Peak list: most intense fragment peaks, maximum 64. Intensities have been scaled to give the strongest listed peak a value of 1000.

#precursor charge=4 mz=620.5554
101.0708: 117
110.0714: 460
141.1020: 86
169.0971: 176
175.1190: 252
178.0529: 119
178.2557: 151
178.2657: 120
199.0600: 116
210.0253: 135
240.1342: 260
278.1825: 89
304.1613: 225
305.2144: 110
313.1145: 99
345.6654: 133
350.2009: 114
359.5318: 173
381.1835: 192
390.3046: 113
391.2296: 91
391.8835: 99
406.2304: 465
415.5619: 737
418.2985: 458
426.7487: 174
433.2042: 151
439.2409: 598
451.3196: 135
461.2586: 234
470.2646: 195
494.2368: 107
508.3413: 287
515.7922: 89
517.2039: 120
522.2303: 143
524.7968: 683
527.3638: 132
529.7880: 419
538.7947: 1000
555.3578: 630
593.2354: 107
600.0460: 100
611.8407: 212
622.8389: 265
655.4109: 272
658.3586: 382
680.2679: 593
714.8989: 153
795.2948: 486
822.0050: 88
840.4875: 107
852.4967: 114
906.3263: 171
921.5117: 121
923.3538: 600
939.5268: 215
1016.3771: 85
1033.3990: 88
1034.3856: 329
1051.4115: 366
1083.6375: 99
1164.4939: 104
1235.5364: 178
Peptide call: (+304.21)-IHPEASHPAAIQQDSC(+57.02)EER [firm, 99%]
PTMs: a TMTpro tag on the N-terminus and carbamidomethylation on C16; Molecular formula: C97[13C]7H164N30[15N]2O36S; Intensity explained: 75%; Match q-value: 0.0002; Organism: Mus musculus; Measured neutral mass: 2478.192 Da; Order taken from the database: P3-E4
Fragment assignments: 175.12 y1, 304.16 y2, 433.20 y3, 593.24 y4, 680.27 y5, 795.29 y6, 923.35 y7, 1051.41 y8, 1164.49 y9, 1235.54 y10, 418.30 b1, 555.36 b2, 278.18 b2^2, 391.23 b4^2, 852.50 b5, 426.75 b5^2, 939.53 b6, 470.26 b6^2, 538.79 b7^2, 359.53 b7^3, 391.88 b8^3, 622.84 b9^2, 415.56 b9^3, 658.36 b10^2, 439.24 b10^3, 714.90 b11^2, 906.33 y7-NH3, 1033.40 y8-H2O, 1034.39 y8-NH3, 517.20 y8-H2O^2, 921.51 b6-H2O, 461.26 b6-H2O^2, 529.79 b7-H2O^2, 390.30 a1, 527.36 a2, 141.10 internal PA-CO, 169.10 internal PA, 240.13 internal PAA, 522.23 internal PEASH, 101.07 immonium Q, 110.07 immonium H, 305.21 whole tag

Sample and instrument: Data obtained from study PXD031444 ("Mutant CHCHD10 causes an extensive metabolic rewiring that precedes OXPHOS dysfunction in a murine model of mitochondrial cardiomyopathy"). The sample was sourced from Mus musculus. Recorded for this sample: material: heart. Digestion enzyme: trypsin. Fragment spectra were generated by HCD and measured on Orbitrap Fusion Lumos.